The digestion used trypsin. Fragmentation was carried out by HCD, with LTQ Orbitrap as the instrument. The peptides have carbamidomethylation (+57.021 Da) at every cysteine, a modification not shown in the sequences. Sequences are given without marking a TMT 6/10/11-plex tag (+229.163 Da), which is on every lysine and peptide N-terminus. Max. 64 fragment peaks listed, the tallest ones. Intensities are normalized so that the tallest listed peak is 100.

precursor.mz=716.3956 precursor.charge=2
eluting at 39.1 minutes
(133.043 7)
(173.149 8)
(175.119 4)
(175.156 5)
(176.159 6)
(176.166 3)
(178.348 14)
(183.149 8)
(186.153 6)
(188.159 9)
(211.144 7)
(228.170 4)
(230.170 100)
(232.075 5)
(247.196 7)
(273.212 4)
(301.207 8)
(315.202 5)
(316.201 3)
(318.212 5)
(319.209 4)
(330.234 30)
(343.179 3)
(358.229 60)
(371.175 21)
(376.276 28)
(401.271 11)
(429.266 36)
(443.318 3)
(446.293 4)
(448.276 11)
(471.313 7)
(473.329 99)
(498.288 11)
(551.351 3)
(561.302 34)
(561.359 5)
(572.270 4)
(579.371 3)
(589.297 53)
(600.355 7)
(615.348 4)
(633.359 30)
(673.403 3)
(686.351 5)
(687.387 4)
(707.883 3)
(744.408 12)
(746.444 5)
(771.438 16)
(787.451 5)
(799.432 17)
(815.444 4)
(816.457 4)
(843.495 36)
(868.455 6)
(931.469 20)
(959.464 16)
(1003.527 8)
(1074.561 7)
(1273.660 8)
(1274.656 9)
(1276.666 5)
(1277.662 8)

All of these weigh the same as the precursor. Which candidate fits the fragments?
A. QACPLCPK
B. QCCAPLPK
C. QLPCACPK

Option A: QACPLCPK. Ion matches (b and y): 13 for A, 5 for B and 8 for C.

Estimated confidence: almost certain, 99%
Fragment matches: intact tag 230.170, y(2) 473.329, b(1) 358.229, b(3) 589.297, b(2) 429.266, y(5) 843.495, a(3) 561.302, y(3) 633.359, a(1) 330.234, y(1) 376.276, int. CPL 371.175, a(6) 931.469, b(5) 799.432, b(6) 959.464, a(5) 771.438, a(2) 401.271, y(6) 1003.527, int. PL-CO 183.149, y(7) 1074.561, imm. C(cam) 133.043, int. PL 211.144, b(4) 686.351, int. AC 232.075, y(4) 746.444, b(3)-NH3 572.270, y(3)-H2O 615.348, p-NH3^2+ 707.883